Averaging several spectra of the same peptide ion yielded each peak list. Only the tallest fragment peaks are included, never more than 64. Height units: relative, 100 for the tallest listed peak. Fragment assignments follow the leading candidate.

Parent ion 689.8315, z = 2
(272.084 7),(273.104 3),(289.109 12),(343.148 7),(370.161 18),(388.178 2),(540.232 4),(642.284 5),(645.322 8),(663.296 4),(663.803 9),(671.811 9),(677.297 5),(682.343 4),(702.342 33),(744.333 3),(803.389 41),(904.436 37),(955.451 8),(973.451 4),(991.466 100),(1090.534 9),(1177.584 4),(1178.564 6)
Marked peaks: y5 = 645.32 | y6 +G = 702.34 | y7 +T = 803.39 | y8 +T = 904.44 | y9 +S = 991.47 | y10 +V = 1090.53 | b3 +SNS = 289.11 | b4 +V = 388.18 | b7 +STT = 677.30 | y9-18 = 973.45 | b3-17 = 272.08
Proposed sequence: SNSVSTTGNENLR
Posterior probability: 99%
Mods: none; Chemical formula: C53H91N19O24; Explained intensity: 75%; Order not fixed by the main ion series: S1-S3, N9-R13

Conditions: Derived from Zea mays. Fragmentation = CID.